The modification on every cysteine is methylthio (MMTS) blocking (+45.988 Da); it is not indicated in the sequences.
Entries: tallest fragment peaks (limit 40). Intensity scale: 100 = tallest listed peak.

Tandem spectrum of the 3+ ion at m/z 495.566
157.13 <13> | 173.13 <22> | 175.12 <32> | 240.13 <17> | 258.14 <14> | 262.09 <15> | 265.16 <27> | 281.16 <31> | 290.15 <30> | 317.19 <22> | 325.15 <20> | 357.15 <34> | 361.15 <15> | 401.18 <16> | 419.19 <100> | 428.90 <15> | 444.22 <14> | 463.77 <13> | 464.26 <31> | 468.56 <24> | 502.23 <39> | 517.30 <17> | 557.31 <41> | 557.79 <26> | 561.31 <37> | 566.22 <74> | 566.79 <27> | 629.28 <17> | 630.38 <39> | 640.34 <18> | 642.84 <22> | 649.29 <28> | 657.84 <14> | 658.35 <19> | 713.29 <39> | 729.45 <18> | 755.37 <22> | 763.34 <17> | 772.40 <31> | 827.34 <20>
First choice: KEWLTNFM[Oxidation]EDR
Estimated confidence: 0.99
Other possibilities: none
Monoisotopic mass: 1483.6766 Da
Share of listed intensity explained: 58%
Cleavages seen: 9 of 10
Explained peaks: 175.12 [y1], 240.13 [b2-H2O], 258.14 [b2], 290.15 [y2], 325.15 [y5-CH4SO^2], 357.15 [y5^2], 401.18 [y3-H2O], 419.19 [y3], 444.22 [b3], 502.23 [y4-CH4SO], 557.31 [b4], 566.22 [y4], 640.34 [b5-H2O], 649.29 [y5-CH4SO], 658.35 [b5], 713.29 [y5], 755.37 [b6-NH3], 763.34 [y6-CH4SO], 772.40 [b6], 827.34 [y6]

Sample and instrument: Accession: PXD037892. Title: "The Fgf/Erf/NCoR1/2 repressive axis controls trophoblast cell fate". The sample was prepared from Mus musculus. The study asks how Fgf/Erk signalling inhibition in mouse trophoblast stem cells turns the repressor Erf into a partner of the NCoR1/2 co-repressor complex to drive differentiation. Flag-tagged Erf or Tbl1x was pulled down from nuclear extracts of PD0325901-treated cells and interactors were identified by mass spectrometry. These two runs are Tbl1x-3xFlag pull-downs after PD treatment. Recorded for this sample: strain: TSGFP trophoblast stem cell line; material: trophoblast stem cells; genotype: Tbl1x-3xFlag overexpression; treatment: PD0325901; dose: 3 µM; extract: anti-FLAG co-immunoprecipitation of nuclear extract, on-bead digest; method: Orbitrap Fusion Lumos. Proteolytic enzyme: trypsin. Acquired with HCD fragmentation.